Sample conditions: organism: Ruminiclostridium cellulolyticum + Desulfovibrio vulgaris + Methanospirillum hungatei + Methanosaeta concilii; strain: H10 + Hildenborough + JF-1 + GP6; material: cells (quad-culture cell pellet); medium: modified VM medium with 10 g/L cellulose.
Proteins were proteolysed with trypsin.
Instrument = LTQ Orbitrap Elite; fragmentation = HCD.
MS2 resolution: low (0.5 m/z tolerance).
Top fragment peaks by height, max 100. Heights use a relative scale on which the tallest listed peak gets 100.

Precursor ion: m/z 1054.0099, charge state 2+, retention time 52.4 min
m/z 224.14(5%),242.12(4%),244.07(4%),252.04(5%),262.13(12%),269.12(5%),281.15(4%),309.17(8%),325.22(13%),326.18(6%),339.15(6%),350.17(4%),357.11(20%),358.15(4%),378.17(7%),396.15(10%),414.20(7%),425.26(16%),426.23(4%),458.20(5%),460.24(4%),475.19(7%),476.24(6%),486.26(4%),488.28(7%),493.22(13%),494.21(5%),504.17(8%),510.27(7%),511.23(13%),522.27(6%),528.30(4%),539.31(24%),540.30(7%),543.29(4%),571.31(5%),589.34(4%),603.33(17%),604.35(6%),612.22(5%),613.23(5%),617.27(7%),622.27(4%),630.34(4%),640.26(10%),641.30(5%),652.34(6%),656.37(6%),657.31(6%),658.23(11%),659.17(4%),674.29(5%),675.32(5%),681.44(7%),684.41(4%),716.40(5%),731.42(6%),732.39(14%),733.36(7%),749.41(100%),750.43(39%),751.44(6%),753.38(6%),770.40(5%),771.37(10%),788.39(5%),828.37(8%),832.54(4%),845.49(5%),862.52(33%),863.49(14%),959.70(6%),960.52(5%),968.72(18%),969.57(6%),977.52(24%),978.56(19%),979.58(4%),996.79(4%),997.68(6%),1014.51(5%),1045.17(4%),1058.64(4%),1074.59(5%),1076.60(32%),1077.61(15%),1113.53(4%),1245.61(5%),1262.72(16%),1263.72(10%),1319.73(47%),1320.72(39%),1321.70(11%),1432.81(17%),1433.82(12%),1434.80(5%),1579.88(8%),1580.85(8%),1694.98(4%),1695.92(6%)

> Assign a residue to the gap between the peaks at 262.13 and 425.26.
The residue matching the gap of 163.13 is tyrosine (Y), residue mass 163.06.

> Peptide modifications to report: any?
None.

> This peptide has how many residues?
Peptide length = 19 residues.

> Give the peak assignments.
262.13 y2 +DK, 425.26 y3 +Y, 539.31 y4 +N, 652.34 y5 +L, 749.41 y6 +P, 862.52 y7 +L, 977.52 y8 +D, 1076.60 y9 +V, 1262.72 y10 +W, 1319.73 y11 +G, 1432.81 y12 +L, 1579.88 y13 +F, 1694.98 y14 +D, 968.72 y17 2+ +PGS, 269.12 b3 +NGP, 326.18 b4 +G, 528.30 b6 +SD, 675.32 b7 +F, 788.39 b8 +L, 1245.61 b12, 522.27 y4-NH3, 731.42 y6-H2O, 732.39 y6-NH3, 1058.64 y9-H2O, 309.17 b4-NH3, 396.15 b5-NH3, 510.27 b6-H2O, 511.23 b6-NH3, 658.23 b7-NH3, 770.40 b8-H2O, 771.37 b8-NH3, 828.37 b9-NH3, 1014.51 b10-NH3, 1113.53 b11-NH3, 1045.17 prec-H2O 2+, 426.23 y3 iso1, 540.30 y4 iso1, 659.17 b7-NH3 iso1, 733.36 y6-NH3 iso1, 750.43 y6 iso1, 863.49 y7 iso1, 978.56 y8 iso1, 1077.61 y9 iso1, 1263.72 y10 iso1, 1320.72 y11 iso1, 1433.82 y12 iso1, 1580.85 y13 iso1

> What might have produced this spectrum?
NGPGSDFLGWVDLPLNYDK
How sure: almost certain, 99%

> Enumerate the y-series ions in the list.
y2, y3, y4, y5, y6, y7, y8, y9, y10, y11, y12, y13, y14 and y17.

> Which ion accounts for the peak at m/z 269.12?
The peak at m/z 269.12 comes from b3, that is, the first 3 residues (NGP), charge 1+.

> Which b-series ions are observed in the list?
b3, b4, b6, b7, b8 and b12.